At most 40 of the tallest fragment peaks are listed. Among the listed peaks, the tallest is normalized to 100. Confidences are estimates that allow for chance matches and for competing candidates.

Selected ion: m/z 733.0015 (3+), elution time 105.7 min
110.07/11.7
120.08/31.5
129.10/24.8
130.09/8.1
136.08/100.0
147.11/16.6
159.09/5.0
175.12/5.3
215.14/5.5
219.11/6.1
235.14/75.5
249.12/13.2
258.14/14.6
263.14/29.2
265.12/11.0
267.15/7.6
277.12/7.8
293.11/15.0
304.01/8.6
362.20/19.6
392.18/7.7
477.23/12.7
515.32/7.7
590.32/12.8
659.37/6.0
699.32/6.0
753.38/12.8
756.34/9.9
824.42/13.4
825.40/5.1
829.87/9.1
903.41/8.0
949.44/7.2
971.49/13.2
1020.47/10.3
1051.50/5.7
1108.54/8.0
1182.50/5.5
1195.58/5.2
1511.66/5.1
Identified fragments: 147.11: y1 +K; 362.20: y3 +SQ; 477.23: y4 +D; 590.32: y5 +L; 753.38: y6 +Y; 824.42: y7 +A; 971.49: y8 +F; 1108.54: y9 +H; 1195.58: y10 +S; 699.32: y12++ +DS; 1511.66: y13 +N; 756.34: y13++; 829.87: y14++ +F; 903.41: y15++ +F; 263.14: b2 +VY; 392.18: b3 +E; 129.10: y1-H2O; 130.09: y1-NH3; 258.14: y2-NH3; 235.14: a2; 219.11: int(FA); 249.12: int(EF-CO); 265.12: int(YE-CO); 277.12: int(EF); 293.11: int(YE); 110.07: immonium H; 120.08: immonium F; 136.08: immonium Y
Proposed sequence: VYEFFNDSSHFAYLDSQK (confident, 99%)
Monoisotopic mass: 2195.9800 Da; Precursor error: +1.2 ppm; Explained intensity: 86%; Backbone bonds with an ion: 14 of 17; Protein: UvrABC system protein A (uvrA, A0AAI8MLP9); Taxon: Helicobacter cinaedi

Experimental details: The sample material stems from Helicobacter cinaedi CCUG 18818 = ATCC BAA-847. Sample conditions: strain: ATCC BAA-847. For digestion, trypsin was used. For these measurements the instrument was Q Exactive HF.